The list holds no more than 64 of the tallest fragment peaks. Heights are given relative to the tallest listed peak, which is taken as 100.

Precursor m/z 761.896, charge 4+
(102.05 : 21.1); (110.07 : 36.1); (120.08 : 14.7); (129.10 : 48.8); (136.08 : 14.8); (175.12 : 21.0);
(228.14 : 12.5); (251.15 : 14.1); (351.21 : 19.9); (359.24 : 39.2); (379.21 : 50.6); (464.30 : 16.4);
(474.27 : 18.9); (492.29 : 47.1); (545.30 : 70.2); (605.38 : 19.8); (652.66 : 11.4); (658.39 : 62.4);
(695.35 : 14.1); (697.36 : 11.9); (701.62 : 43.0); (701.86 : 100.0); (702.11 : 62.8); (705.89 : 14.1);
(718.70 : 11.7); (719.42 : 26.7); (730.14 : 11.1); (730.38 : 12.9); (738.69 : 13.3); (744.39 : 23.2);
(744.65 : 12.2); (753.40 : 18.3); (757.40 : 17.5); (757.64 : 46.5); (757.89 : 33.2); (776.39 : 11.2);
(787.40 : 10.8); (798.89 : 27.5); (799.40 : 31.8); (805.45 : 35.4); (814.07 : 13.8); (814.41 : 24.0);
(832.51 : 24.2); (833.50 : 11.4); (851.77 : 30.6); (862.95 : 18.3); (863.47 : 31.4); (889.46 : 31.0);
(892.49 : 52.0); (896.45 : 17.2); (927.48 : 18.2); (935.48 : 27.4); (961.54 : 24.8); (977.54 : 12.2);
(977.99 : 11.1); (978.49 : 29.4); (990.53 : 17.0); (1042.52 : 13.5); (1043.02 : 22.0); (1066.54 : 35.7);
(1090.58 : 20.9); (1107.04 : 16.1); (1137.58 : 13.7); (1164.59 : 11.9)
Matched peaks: 175.12 [y1 +R], 359.24 [y3 +LA], 474.27 [y4 +D], 545.30 [y5 +A], 658.39 [y6 +L], 805.45 [y7 +F], 892.49 [y8 +S], 1066.54 [y9 +C[+71.0371]], 1137.58 [y10 +A], 798.89 [y14^2+], 862.95 [y15^2+ +K], 927.48 [y16^2+ +E], 977.99 [y17^2+ +T], 1042.52 [y18^2+ +E], 695.35 [y18^3+], 1107.04 [y19^2+ +E], 814.07 [y21^3+ +NL], 851.77 [y22^3+ +I], 889.46 [y23^3+ +I], 379.21 [b4], 492.29 [b5 +I], 605.38 [b6 +I], 719.42 [b7 +N], 832.51 [b8 +L], 961.54 [b9 +E], 1090.58 [b10 +E], 776.39 [b14^2+], 351.21 [b7-18^2+], 464.30 [a5], 757.40 [prec-18^4+], 757.64 [prec-17^4+], 228.14 [internal IN], 251.15 [internal IH], 102.05 [imm E], 110.07 [imm H], 120.08 [imm F], 757.89 [prec-17^4+ iso1], 799.40 [y14^2+ iso1], 814.41 [y21^3+ iso1], 1043.02 [y18^2+ iso1]
Assignment: AGIHIINLEETEKCLDKAC[+71.0371]SFLADLAR (90%)
Formula: C132H218N36O42S2
Calculated mass: 3043.5471 Da
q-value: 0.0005
Protein: Small ribosomal subunit protein uS2 (rpsB, B2UPX6)
Protein positions: 36-62
Organism: Akkermansia muciniphila
Observed mass: 3043.555 Da
Order not shown by the fragments: A1-H4, L15-K17, L25-A26

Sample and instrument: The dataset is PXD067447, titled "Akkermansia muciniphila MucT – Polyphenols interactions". Source species: Akkermansia muciniphila ATCC BAA-835. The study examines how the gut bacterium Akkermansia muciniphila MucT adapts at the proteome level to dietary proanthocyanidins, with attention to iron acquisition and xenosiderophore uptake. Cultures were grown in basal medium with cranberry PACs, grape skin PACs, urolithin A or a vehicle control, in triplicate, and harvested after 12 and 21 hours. Sample conditions: strain: MucT (ATCC BAA-835); material: cells; medium: basal medium; treatment: vehicle control; time: 12 h. The proteins were cleaved with trypsin. Spectra were recorded on Orbitrap Exploris 480 using HCD fragmentation.